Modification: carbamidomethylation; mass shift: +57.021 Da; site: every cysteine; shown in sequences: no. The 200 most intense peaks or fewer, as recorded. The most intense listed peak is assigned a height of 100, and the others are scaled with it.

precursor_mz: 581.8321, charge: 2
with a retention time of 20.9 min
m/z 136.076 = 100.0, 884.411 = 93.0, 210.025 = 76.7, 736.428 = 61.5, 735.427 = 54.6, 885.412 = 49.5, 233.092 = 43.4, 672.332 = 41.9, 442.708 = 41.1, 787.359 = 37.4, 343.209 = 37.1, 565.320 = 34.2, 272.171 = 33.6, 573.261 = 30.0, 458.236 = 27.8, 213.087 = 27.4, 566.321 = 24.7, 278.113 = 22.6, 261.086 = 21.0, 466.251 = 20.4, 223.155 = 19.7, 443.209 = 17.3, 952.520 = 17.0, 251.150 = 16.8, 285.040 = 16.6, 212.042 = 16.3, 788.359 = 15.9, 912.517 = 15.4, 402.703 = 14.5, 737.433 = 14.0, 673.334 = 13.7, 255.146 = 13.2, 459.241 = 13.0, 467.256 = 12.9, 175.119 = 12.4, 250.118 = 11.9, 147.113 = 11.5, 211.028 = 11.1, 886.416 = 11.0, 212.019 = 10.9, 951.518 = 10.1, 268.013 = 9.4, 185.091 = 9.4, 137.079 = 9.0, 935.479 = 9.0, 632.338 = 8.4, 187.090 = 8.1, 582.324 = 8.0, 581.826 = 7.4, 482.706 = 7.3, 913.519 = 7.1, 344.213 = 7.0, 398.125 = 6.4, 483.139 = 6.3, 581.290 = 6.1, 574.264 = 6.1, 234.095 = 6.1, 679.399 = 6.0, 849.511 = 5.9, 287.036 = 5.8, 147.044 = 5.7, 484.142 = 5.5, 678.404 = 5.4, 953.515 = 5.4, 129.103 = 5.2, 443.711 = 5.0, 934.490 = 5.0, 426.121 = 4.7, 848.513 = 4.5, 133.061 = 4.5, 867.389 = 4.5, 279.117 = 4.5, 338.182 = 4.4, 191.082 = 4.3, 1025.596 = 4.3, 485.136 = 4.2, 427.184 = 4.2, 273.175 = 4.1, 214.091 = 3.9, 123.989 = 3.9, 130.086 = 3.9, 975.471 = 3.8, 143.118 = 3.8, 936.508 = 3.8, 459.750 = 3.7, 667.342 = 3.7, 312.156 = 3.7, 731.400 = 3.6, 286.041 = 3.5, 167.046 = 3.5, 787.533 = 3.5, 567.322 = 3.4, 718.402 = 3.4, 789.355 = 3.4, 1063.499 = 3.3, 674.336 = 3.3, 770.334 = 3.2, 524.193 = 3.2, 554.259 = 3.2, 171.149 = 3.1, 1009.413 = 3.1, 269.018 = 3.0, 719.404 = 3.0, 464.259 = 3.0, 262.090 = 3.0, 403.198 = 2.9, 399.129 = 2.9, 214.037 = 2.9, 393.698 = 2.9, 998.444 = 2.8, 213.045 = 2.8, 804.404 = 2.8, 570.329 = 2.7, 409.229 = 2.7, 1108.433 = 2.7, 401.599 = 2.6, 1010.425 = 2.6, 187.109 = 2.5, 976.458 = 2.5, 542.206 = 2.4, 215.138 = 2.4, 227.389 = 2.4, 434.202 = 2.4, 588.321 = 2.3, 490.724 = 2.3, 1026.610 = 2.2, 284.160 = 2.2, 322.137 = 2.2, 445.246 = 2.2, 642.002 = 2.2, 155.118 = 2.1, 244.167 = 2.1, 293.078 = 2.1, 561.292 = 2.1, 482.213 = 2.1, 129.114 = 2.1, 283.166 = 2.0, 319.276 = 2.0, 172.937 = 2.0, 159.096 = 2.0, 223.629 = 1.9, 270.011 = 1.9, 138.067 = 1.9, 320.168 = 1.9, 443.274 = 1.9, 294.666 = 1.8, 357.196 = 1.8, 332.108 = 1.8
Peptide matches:
  HLSLHSELVK (probable)
Modifications: none
Molecular formula: C52H87N15O15
Precursor error: -0.8 ppm
Explained intensity: 7%
Bonds covered: 6 of 9
From protein: Putative Lon protease homolog (ycbZ, P75867)
Protein's organism: Escherichia coli
Stretches of unproven order: L4-H5, S6-E7, L8-V9
Peaks accounted for:
129.103	y1-H2O
130.086	y1-NH3
147.113	y1
223.155	a2
251.150	b2
294.666	b5²⁺
320.168	b3-H2O
338.182	b3
393.698	b7-H2O²⁺
402.703	b7²⁺
588.321	b5
804.404	b7
912.517	y8
913.519	y8 13C
1025.596	y9
Probable co-eluting peptide: YNPDVDDAPR, charge 2, m/z 581.26; its peaks: y1 175.119, y2 272.171, b2 278.113, y3 343.209, y4 458.236, y5 573.261, y6 672.332, y7 787.359, y8 884.411

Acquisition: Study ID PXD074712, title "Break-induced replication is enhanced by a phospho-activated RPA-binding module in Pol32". The study's record names Escherichia coli and Saccharomyces cerevisiae. Cleaved with trypsin. Precursors were fragmented using HCD; instrument: Orbitrap Exploris 480.